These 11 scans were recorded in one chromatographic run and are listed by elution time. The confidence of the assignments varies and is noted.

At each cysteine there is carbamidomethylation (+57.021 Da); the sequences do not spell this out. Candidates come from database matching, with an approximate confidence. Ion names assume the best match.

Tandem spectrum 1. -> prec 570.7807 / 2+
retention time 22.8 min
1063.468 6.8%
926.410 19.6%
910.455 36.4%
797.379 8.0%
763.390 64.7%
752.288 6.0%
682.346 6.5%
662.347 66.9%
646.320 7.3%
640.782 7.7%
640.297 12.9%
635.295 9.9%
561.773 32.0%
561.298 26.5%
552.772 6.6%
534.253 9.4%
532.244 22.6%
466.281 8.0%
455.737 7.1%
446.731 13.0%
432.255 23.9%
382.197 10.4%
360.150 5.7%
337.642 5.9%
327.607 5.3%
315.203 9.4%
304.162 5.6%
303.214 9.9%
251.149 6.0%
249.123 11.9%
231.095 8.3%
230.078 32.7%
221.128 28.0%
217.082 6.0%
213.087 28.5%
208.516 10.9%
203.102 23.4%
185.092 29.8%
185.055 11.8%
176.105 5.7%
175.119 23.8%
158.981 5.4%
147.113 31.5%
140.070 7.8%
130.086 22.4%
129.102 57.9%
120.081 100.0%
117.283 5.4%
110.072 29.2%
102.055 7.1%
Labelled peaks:
y1 +K	147.113
y2 +R	303.214
y3 +E	432.255
y4 +E	561.298
y5 +T	662.347
y6 +T	763.390
y6^2+	382.197
y7 +F	910.455
y7^2+	455.737
b2 +ET	231.095
y1-18	129.102
y1-17	130.086
y7-18^2+	446.731
b2-18	213.087
b3-18	360.150
a1	102.055
a2	203.102
precursor-18^2+	561.773
int. TF-28	221.128
int. TF	249.123
immonium F	120.081
Peptide: ETFTTEERK
Probability correct: 0.99
Mods: none
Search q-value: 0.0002

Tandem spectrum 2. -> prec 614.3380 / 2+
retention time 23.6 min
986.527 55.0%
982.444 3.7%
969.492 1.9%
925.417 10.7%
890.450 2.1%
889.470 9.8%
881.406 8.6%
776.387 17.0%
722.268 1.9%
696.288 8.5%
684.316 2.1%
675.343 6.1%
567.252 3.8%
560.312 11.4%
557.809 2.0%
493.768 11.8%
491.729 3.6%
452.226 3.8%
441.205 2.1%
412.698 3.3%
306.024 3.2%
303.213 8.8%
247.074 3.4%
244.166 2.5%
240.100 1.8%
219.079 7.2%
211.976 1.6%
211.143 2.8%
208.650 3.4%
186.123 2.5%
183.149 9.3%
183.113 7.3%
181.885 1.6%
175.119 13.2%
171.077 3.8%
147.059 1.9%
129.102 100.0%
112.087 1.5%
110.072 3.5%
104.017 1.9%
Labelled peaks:
y1 +R	175.119
y2 +K	303.213
y4 +QE	560.312
y5 +D	675.343
y6 +T	776.387
y7 +L	889.470
y8 +P	986.527
y8^2+	493.768
y9^2+ +K	557.809
y8-17	969.492
int. PLTDQE	684.316
immonium R-17	112.087
Peptide: (+42.01)-AKPLTDQEKR
Probability correct: 0.99
Mods: acetylation on the N-terminus
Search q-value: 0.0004
Another precursor seems to contribute: DMTGKEDNYR, charge 2, m/z 614.77; its peaks: b2 247.074, y3 452.226, y4 567.252, y5 696.288, y7 881.406

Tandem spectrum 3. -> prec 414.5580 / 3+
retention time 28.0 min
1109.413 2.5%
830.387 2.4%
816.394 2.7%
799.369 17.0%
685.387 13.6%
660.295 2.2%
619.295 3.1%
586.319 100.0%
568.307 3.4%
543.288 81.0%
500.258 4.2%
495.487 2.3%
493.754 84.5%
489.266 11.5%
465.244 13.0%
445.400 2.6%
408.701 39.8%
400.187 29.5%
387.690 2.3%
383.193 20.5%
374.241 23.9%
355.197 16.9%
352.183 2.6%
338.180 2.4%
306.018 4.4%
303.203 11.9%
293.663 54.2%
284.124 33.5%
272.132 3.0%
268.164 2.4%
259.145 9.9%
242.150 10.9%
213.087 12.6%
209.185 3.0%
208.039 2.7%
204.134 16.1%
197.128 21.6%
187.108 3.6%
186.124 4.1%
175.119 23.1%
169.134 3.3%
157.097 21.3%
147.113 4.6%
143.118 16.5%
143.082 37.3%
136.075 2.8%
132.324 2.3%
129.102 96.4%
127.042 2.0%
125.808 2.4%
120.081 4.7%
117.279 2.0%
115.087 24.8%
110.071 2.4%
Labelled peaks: no ion series assigned
Peptide: no reliable match
Part of the spectrum fits: AAVPDAVGK, charge 2, m/z 414.23; its peaks: b2 143.082, y1 147.113, y2 204.134, b3 242.150, y3 303.203, y4 374.241, y5 489.266, y6 586.319, y7 685.387

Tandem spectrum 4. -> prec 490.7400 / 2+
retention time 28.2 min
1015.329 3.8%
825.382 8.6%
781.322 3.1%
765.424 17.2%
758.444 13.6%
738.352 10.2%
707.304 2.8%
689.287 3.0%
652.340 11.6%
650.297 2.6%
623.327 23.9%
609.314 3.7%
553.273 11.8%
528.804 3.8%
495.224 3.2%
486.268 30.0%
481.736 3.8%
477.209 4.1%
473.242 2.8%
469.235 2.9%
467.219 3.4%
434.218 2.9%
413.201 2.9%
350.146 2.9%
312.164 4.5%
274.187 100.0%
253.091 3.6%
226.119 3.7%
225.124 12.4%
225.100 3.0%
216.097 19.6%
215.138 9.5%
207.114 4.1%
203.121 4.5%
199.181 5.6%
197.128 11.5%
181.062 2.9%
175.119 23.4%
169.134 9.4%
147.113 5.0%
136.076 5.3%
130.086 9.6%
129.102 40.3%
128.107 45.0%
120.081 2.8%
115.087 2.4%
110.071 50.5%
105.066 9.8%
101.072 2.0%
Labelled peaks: no ion series assigned
Peptide: unidentified

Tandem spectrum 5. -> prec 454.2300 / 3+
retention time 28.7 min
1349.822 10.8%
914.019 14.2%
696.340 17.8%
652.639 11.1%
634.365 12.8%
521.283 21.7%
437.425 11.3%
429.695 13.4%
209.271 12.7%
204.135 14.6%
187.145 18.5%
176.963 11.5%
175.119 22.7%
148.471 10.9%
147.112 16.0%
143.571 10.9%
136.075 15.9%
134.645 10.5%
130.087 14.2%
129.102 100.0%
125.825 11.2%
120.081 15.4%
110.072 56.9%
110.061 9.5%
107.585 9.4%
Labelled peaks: no ion series assigned
Peptide: not identified

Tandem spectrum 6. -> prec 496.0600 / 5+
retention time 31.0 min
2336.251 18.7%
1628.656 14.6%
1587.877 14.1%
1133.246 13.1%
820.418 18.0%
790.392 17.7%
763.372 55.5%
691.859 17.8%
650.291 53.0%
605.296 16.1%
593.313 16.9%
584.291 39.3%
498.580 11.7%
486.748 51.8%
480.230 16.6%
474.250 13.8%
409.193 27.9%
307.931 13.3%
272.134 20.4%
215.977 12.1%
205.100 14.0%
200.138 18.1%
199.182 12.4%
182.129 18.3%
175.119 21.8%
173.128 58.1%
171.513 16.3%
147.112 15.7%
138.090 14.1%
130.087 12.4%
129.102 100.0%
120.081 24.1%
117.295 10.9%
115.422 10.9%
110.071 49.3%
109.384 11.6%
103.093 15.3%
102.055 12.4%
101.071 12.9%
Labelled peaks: no ion series assigned
Peptide: none found

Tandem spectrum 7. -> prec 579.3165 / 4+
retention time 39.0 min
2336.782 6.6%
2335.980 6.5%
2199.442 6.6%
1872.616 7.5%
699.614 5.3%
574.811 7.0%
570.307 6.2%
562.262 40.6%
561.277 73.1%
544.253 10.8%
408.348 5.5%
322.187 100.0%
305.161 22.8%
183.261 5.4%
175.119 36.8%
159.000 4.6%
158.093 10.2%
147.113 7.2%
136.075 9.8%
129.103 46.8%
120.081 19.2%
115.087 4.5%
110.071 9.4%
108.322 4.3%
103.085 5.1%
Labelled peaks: no ion series assigned
Peptide: not identified

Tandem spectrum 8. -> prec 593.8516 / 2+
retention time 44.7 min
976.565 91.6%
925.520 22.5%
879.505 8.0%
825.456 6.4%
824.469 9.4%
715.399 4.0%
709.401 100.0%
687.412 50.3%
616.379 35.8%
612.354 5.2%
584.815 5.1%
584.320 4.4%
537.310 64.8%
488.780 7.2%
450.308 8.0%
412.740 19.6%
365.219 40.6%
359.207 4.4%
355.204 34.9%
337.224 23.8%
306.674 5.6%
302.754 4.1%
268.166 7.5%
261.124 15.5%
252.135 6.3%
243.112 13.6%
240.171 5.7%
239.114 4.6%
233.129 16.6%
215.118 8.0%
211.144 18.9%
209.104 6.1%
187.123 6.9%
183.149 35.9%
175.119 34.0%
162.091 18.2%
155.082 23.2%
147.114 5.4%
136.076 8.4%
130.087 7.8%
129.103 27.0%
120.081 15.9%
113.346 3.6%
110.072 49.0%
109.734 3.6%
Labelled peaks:
y1 +R	175.119
y3 +PS	359.207
y6 +PGV	612.354
y6^2+	306.674
y7 +P	709.401
y7^2+	355.204
y9 +GI	879.505
y10 +P	976.565
y10^2+	488.780
y11^2+ +P	537.310
b2 +IP	211.144
b4 +PG	365.219
a2	183.149
a4	337.224
int. PG	155.082
int. PPG	252.135
int. PGI	268.166
Peptide: IPPGIPPGVPSR
Probability correct: 0.99
Mods: none
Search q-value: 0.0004

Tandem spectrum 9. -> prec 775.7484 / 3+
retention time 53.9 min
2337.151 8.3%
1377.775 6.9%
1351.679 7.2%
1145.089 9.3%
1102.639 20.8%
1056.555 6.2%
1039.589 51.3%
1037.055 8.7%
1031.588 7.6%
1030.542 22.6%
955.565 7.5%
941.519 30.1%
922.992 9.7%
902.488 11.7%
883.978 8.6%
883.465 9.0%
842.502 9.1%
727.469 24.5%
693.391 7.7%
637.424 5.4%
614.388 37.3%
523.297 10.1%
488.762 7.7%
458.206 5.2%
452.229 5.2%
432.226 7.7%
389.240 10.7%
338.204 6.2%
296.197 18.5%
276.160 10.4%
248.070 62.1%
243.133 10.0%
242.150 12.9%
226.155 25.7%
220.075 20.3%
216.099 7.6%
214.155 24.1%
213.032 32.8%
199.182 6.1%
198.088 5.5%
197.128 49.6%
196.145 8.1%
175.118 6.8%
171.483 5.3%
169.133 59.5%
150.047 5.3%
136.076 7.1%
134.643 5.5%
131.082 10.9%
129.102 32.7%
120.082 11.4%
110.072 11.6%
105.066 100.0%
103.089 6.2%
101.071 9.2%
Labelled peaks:
y2 +EK	276.160
y3 +L	389.240
y5 +PK	614.388
y6 +L	727.469
y7 +D	842.502
y8 +L	955.565
y9 +F	1102.639
y16^2+	941.519
y18^2+ +PV	1039.589
y18^3+	693.391
b2 +SC	248.070
y1-18	129.102
y15-17^2+	883.465
a2	220.075
int. PVV	296.197
immonium Q	101.071
immonium H	110.072
immonium F	120.082
Peptide: SCPVVQSSQHLFLDLPKLEK
Probability correct: 0.90
Mods: only the fixed ones
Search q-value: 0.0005

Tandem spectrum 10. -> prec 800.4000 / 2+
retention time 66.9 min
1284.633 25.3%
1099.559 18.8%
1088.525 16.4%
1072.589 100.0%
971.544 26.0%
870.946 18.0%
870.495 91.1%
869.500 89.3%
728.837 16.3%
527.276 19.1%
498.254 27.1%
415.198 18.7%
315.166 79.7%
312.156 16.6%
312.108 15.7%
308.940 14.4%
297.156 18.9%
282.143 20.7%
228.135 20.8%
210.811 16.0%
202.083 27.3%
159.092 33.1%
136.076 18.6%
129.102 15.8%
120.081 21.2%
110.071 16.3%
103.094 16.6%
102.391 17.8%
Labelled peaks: no ion series assigned
Peptide: none found

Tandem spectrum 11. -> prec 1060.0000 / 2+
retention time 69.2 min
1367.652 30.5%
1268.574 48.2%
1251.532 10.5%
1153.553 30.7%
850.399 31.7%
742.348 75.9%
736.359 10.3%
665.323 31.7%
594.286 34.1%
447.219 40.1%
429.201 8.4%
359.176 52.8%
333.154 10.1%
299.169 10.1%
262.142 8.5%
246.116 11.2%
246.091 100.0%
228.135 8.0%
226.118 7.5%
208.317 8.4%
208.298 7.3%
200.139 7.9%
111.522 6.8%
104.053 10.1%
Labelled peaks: no ion series assigned
Peptide: unidentified

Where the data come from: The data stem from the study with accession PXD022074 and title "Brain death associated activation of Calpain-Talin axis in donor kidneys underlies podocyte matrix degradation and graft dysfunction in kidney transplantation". The biological material was derived from Homo sapiens. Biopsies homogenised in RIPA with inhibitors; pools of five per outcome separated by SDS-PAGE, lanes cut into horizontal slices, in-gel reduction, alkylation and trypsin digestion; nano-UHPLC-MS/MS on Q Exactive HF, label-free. Conditions of this sample: run type: fraction series; material: kidney cortex biopsy, pooled; fraction: gel slice 08. Digested with trypsin. The instrument used was Q Exactive HF.